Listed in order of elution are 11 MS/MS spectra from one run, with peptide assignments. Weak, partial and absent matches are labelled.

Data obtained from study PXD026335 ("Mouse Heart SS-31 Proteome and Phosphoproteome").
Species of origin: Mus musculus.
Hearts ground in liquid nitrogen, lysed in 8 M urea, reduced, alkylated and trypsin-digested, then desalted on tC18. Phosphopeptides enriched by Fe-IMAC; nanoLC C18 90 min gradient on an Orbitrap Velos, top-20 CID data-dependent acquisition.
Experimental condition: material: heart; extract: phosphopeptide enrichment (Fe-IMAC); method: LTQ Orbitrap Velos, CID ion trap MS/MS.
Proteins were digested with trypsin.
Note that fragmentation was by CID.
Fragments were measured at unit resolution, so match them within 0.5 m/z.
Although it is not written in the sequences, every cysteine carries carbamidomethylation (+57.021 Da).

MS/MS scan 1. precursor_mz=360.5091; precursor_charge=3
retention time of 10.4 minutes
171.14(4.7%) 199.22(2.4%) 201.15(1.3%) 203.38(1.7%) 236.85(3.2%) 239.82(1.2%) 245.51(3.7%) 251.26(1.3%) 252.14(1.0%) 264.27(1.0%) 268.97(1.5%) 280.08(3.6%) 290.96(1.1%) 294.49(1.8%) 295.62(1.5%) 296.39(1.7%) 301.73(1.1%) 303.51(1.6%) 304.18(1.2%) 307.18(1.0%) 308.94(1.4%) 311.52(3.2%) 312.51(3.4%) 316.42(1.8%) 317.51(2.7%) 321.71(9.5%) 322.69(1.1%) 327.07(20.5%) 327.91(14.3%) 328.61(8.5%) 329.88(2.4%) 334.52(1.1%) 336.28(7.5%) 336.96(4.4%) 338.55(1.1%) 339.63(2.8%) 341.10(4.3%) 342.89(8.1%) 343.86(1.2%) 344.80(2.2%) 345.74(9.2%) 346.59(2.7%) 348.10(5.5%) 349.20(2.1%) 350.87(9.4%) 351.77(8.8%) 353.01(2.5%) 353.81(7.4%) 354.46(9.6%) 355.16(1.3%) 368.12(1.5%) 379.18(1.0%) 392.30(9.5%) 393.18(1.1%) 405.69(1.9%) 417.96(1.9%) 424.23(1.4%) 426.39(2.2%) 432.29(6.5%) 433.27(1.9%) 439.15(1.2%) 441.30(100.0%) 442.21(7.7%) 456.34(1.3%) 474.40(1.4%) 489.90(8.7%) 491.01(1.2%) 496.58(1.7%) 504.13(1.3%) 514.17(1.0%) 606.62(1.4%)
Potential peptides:
- TPPKS(ph)PSASK | leaning, 70%
- TPPKSPSAS(ph)K | doubtful, 5%
These differ only in where the modification sits.
Peak identities (top candidate): 171.14 [a2], 199.22 [b2], 327.07 [y9(3+)], 328.61 [y6(2+)], 344.80 [b6(2+)], 354.46 [p-H2O(3+)], 392.30 [y4], 393.18 [y4 isotope], 441.30 [y8(2+)], 489.90 [y9(2+)]

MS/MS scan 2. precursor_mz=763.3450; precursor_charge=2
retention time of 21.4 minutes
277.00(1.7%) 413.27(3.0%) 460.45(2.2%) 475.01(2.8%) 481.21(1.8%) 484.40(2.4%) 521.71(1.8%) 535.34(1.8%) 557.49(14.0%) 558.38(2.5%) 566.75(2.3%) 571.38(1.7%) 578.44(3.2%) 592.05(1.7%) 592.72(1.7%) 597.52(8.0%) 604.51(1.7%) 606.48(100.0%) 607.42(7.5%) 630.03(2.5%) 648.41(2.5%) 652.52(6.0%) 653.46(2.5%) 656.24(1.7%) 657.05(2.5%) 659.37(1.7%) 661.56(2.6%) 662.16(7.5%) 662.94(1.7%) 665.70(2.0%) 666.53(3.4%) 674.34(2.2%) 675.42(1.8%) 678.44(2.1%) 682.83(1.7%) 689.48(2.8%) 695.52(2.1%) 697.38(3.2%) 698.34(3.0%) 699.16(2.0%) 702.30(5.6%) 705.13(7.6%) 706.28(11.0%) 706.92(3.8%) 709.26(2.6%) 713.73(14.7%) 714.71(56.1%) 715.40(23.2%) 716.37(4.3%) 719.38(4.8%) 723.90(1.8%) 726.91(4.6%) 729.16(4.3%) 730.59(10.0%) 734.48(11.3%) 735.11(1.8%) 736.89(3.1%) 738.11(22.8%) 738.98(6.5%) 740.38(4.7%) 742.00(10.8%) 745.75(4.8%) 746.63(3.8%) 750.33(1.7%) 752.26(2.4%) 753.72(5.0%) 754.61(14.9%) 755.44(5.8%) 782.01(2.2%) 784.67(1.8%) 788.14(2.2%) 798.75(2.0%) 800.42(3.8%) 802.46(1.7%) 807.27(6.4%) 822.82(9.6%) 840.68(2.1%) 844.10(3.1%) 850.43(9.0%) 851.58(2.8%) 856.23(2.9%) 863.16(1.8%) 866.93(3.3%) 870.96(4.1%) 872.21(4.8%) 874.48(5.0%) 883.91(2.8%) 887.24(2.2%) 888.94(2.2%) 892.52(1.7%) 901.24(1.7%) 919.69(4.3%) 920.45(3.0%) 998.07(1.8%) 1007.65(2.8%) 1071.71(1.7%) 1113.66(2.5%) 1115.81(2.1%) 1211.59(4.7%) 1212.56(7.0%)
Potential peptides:
- NAEPPS(ph)PTPAAHTR | leaning, 80%
Peak identities: 413.27 [y3], 484.40 [y4], 557.49 [y11-H3PO4(2+)], 578.44 [b6-H3PO4], 597.52 [y11-H2O(2+)], 606.48 [y11(2+)], 648.41 [a6], 652.52 [y6], 653.46 [y6 isotope], 675.42 [b7-H3PO4], 706.28 [y13(2+)], 714.71 [p-H3PO4(2+)], 754.61 [p-H2O(2+)], 850.43 [y8], 851.58 [y8 isotope], 874.48 [b8], 919.69 [y9-H3PO4], 1211.59 [y11]

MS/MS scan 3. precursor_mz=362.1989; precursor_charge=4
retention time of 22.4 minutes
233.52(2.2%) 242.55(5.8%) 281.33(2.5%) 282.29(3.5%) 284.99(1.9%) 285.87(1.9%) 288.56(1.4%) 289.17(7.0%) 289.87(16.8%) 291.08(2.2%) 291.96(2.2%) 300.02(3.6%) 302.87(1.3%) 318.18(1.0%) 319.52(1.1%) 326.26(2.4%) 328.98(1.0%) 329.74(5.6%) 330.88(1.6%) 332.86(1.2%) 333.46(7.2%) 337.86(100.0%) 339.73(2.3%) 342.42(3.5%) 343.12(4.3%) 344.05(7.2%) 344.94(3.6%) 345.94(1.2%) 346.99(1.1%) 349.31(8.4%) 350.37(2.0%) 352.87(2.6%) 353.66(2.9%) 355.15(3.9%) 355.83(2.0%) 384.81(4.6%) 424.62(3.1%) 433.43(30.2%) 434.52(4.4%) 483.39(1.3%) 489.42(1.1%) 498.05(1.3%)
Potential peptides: no peptide assigned

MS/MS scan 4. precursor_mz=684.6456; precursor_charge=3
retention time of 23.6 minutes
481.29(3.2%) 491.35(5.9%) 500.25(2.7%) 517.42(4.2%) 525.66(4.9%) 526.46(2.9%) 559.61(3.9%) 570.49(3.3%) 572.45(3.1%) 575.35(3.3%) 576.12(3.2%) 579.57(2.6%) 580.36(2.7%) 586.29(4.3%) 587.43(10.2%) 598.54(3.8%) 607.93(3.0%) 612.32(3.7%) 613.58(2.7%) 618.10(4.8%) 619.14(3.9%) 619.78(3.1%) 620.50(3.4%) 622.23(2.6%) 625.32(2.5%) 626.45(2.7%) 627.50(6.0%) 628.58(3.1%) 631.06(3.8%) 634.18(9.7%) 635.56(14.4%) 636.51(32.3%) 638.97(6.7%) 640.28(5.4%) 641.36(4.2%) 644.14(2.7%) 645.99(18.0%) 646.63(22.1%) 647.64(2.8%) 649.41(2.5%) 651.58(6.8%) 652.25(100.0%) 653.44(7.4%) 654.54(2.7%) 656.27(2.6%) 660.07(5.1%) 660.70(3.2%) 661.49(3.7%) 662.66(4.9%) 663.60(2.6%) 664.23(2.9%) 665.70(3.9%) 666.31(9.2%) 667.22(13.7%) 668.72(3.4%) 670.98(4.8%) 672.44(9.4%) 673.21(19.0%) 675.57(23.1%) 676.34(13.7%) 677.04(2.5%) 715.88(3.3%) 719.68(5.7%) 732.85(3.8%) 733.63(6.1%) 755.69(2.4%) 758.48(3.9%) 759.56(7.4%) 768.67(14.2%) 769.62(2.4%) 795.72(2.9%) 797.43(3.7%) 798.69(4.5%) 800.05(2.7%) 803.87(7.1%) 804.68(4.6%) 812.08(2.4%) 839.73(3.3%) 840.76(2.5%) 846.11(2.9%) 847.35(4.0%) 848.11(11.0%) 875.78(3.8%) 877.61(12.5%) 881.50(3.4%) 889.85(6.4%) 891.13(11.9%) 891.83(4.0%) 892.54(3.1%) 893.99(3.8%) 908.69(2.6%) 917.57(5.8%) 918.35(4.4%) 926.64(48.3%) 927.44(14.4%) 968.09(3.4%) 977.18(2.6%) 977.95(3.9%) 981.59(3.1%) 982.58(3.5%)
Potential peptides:
- VTASSAATSKS(ph)PSMSTTETK | leaning, 70%
- VTASSAATS(ph)KSPSMSTTETK | doubtful, 5%
These differ only in where the modification sits.
Peak identities (top candidate): 652.25 [p-H3PO4(3+)], 666.31 [y6], 768.67 [y14(2+)], 797.43 [y7], 877.61 [y18-H3PO4(2+)], 891.13 [y17(2+)], 926.64 [y18(2+)]

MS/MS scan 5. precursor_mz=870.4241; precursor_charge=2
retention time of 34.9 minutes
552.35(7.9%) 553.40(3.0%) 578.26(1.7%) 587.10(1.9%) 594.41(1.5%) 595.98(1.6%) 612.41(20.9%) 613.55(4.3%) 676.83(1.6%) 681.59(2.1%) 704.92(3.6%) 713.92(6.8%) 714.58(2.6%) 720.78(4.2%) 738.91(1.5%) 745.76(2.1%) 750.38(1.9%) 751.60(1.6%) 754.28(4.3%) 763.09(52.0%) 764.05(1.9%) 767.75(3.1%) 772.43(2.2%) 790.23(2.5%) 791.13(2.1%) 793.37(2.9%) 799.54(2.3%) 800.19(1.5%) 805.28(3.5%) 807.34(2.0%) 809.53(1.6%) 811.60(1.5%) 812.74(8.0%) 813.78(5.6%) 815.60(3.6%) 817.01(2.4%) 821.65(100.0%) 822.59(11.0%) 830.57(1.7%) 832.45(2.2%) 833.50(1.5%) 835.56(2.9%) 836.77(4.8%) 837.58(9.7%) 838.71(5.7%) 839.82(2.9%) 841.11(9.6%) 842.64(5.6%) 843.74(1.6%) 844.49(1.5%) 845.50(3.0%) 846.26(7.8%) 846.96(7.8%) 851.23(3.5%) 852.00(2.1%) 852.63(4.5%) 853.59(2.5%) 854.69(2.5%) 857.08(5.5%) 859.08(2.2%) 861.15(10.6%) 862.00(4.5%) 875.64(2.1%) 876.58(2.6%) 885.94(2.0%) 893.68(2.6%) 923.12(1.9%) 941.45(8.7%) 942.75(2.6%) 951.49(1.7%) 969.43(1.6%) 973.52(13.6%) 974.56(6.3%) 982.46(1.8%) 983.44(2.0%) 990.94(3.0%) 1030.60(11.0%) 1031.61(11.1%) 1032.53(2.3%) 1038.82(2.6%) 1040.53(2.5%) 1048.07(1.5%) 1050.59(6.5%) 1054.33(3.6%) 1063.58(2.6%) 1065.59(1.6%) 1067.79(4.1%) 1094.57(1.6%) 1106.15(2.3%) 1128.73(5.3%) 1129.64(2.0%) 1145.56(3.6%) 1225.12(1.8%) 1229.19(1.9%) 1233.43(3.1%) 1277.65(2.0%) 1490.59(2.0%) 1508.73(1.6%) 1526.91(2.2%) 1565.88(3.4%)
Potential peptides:
- TNPPTQKPPS(ph)PPVSGR | leaning, 70%
Peak identities: 612.41 [y6], 613.55 [y6 isotope], 681.59 [y7-H3PO4], 763.09 [y14(2+)], 821.65 [p-H3PO4(2+)], 861.15 [p-H2O(2+)], 875.64 [y9-H3PO4], 876.58 [y8], 973.52 [y9], 974.56 [y9 isotope], 1030.60 [b10-H3PO4], 1128.73 [b10], 1129.64 [b10 isotope], 1565.88 [b15]

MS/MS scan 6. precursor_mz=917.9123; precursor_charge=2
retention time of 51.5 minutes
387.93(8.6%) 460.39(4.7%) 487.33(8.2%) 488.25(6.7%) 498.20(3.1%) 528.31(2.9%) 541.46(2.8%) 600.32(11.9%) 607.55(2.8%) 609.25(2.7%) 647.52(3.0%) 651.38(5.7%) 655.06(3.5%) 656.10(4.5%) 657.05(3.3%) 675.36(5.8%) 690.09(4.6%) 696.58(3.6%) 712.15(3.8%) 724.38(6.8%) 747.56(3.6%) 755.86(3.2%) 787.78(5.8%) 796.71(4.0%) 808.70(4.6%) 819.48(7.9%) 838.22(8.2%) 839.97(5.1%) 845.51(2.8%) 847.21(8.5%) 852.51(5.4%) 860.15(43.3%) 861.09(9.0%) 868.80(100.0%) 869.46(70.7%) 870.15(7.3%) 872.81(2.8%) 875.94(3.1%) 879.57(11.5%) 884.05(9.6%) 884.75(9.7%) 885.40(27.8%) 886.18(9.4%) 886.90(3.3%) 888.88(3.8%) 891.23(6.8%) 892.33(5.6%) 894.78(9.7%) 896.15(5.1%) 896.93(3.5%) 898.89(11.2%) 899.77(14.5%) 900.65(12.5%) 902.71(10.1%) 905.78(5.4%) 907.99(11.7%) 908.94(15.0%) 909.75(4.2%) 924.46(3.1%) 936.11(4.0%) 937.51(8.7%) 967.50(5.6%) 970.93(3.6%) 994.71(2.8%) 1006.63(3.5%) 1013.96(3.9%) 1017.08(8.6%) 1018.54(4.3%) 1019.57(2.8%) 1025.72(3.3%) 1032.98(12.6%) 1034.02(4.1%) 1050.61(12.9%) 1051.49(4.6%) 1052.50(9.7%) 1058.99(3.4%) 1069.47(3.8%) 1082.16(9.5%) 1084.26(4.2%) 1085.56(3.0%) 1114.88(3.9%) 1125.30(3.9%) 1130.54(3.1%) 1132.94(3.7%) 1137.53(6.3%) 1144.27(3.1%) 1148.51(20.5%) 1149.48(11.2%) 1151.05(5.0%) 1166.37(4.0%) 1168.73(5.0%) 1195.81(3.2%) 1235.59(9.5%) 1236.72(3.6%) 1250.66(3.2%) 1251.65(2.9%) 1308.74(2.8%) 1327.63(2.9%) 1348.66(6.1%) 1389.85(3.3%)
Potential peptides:
- RNES(ph)LTAT(ph)DSLRGVR | doubtful, 20%
- RNES(ph)LT(ph)ATDSLRGVR | doubtful, 15%
- RNESLT(ph)AT(ph)DSLRGVR | doubtful, 5%
These differ only in where the modification sits.
Peak identities (top candidate): 487.33 [y4], 600.32 [y5], 852.51 [b7], 868.80 [p-H3PO4(2+)], 885.40 [y8-H3PO4], 908.94 [p-H2O(2+)], 1050.61 [b9-H3PO4], 1051.49 [b9-H3PO4 isotope], 1148.51 [b9], 1149.48 [b9 isotope], 1235.59 [b10], 1236.72 [b10 isotope], 1348.66 [b11]

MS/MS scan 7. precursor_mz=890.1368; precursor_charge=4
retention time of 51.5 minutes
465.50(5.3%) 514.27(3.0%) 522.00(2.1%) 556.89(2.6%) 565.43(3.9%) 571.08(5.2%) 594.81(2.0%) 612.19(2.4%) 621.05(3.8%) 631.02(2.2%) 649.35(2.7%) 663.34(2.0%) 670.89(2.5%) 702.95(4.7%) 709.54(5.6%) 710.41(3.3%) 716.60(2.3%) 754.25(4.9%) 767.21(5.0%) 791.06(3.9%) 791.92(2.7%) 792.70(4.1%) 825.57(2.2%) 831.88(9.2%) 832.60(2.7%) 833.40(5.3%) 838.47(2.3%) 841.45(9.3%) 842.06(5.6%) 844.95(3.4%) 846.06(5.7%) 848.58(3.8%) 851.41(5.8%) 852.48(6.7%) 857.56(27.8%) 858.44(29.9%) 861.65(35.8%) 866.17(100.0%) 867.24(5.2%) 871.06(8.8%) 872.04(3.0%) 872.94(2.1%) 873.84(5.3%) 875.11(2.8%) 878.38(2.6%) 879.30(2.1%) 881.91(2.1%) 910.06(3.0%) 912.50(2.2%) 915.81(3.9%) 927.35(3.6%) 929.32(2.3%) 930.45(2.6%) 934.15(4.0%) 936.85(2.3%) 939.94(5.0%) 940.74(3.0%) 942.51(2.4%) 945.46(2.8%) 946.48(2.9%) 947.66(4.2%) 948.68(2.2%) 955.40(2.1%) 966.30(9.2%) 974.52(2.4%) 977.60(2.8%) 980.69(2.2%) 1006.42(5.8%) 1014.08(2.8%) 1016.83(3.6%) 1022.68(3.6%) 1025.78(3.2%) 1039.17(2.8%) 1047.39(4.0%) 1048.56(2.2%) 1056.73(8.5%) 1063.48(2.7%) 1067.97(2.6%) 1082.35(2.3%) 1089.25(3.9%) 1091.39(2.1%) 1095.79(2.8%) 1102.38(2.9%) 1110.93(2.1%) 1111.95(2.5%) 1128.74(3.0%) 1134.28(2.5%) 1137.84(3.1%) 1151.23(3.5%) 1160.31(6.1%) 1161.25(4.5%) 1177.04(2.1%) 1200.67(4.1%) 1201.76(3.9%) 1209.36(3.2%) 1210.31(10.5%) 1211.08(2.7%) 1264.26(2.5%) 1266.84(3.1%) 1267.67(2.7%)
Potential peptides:
- RHS(ph)SDINHLVTQGRES(ph)PEGSYTDDANQEVR | tentative, 45%
- RHSS(ph)DINHLVTQGRES(ph)PEGSYTDDANQEVR | doubtful, 35%
These differ only in where the modification sits.
Peak identities (top candidate): 831.88 [b21-H2O(3+)], 841.45 [b14(2+)], 946.48 [y8], 1047.39 [y9], 1048.56 [y9 isotope]

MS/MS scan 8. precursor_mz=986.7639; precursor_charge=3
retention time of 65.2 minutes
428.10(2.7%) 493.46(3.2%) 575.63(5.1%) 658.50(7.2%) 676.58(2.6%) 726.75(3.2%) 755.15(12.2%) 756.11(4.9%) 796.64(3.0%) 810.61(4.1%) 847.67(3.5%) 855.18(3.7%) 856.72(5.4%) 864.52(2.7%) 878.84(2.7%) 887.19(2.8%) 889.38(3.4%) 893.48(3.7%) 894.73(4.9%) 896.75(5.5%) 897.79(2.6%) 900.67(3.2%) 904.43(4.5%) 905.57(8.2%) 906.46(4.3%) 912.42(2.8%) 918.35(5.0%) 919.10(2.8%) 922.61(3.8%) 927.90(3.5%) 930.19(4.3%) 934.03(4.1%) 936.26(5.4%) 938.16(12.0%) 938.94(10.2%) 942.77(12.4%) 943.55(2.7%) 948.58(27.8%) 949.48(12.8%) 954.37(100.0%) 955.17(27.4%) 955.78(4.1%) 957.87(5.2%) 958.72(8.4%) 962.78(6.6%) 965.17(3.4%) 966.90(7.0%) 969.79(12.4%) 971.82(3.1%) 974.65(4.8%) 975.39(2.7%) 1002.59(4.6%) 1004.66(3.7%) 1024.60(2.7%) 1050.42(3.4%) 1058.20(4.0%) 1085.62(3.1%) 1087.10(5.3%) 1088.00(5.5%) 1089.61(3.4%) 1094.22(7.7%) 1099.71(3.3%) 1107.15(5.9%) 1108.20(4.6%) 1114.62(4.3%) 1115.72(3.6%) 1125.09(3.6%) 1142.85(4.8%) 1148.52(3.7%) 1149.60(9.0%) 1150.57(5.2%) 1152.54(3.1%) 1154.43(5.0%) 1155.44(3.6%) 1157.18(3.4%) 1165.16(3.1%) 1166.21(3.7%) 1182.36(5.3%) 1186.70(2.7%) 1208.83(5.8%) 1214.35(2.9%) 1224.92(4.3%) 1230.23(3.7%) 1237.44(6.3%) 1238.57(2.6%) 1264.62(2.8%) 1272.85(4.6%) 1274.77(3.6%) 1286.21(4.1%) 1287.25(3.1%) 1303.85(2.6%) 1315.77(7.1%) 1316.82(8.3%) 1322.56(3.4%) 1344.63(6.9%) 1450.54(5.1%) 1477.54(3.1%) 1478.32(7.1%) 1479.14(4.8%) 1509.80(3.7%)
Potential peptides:
- MGQAGSTIS(ph)NSHAQPFDFPDDSQNAKK | tentative, 50%
- MGQAGSTISNS(ph)HAQPFDFPDDSQNAKK | tentative, 40%
- MGQAGST(ph)ISNSHAQPFDFPDDSQNAKK | doubtful, 5%
These differ only in where the modification sits.
Peak identities (top candidate): 755.15 [y13(2+)], 905.57 [y8 or b17(2+)], 938.16 [b26(3+)], 954.37 [p-H3PO4(3+)], 969.79 [b18-H2O(2+)], 1002.59 [y9], 1149.60 [y10], 1150.57 [y10 isotope], 1264.62 [y11], 1322.56 [b13], 1450.54 [b14]

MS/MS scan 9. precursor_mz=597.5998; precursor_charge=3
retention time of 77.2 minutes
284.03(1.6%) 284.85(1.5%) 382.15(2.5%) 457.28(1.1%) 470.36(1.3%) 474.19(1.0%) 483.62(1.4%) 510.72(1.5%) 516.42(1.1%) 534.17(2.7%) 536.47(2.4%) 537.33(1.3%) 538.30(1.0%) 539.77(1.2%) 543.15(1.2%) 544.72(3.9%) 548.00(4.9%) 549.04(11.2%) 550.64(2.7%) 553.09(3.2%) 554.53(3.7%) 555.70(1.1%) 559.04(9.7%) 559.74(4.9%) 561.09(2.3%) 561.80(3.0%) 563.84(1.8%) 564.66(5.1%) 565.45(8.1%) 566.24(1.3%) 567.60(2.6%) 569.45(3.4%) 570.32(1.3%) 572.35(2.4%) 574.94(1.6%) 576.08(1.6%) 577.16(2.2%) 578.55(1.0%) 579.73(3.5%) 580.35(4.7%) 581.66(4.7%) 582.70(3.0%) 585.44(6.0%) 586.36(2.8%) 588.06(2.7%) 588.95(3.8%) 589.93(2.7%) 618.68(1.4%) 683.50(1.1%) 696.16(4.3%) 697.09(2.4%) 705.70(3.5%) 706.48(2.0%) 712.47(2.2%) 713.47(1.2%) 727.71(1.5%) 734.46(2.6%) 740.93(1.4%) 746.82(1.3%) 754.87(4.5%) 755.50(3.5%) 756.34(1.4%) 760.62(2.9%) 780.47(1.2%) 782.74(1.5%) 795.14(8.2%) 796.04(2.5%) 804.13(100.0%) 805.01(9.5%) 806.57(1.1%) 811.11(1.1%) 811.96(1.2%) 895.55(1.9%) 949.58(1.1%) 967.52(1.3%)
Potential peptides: unidentified

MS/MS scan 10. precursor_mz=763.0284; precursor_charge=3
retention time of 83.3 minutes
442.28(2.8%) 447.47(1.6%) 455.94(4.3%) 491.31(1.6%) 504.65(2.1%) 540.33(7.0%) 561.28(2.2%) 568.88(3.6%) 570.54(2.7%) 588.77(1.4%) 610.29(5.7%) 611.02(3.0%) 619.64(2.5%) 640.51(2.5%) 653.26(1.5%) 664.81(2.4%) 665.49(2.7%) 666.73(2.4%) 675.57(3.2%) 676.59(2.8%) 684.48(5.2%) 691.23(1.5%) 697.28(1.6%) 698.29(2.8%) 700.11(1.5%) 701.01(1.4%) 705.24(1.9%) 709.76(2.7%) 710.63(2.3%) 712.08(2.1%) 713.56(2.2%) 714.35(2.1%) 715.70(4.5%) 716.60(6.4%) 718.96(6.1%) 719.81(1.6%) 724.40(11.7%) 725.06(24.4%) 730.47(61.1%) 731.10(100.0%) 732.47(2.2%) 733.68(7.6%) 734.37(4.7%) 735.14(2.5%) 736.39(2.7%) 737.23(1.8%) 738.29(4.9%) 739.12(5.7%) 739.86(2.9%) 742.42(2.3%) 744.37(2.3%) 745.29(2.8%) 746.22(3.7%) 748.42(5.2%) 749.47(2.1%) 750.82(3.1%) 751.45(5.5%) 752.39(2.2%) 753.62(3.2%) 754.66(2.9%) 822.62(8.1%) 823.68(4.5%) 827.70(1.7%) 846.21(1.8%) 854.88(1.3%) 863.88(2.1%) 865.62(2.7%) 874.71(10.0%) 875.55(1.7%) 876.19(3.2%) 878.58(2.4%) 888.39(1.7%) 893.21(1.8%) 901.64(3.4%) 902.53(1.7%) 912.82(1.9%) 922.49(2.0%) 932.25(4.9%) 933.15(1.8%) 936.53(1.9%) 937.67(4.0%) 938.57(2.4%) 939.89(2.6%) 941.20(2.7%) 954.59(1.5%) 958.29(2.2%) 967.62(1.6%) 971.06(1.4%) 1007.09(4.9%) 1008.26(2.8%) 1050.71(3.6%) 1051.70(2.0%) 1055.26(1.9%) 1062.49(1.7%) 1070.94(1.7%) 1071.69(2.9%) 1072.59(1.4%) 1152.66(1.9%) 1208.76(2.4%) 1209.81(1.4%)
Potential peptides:
- RTSDS(ph)HEDAGTLDFSSLLKK | tentative, 40%
- RTS(ph)DSHEDAGTLDFSSLLKK | doubtful, 35%
- RT(ph)SDSHEDAGTLDFSSLLKK | doubtful, 20%
These differ only in where the modification sits.
Peak identities (top candidate): 684.48 [b13-H3PO4(2+)], 724.40 [b13-H2O(2+)], 730.47 [p-H3PO4(3+)], 822.62 [y7], 823.68 [y7 isotope], 901.64 [b17-H3PO4(2+)], 937.67 [y8], 938.57 [y8 isotope], 1050.71 [y9], 1051.70 [y9 isotope], 1208.76 [y11], 1209.81 [y11 isotope]

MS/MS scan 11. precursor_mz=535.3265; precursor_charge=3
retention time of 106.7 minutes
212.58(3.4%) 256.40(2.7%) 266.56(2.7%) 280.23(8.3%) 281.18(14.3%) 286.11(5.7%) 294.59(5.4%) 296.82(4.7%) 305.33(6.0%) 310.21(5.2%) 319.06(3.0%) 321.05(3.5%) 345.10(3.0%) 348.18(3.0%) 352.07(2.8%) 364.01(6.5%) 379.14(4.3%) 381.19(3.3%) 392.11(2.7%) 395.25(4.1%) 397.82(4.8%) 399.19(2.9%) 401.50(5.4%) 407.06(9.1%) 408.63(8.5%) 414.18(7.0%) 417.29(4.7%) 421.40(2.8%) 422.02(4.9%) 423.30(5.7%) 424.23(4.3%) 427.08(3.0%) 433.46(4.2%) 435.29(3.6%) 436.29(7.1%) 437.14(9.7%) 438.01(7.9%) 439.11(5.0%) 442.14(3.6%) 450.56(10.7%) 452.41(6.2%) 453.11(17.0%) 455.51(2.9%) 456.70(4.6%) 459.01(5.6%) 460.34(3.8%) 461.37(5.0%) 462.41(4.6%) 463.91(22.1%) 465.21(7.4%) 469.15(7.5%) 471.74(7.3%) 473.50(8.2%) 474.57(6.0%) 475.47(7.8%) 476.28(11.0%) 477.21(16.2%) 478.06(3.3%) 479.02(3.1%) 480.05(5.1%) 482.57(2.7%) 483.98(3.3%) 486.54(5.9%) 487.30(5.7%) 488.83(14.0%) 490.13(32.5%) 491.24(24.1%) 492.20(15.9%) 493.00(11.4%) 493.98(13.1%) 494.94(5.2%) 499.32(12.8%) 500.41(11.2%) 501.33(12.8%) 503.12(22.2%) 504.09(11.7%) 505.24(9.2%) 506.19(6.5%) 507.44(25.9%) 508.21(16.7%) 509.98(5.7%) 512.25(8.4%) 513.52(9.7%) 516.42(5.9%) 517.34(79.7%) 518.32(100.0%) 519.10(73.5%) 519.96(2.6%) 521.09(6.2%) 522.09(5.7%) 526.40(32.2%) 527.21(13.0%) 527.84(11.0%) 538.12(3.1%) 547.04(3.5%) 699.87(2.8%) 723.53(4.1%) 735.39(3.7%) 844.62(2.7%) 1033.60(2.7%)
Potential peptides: no peptide assigned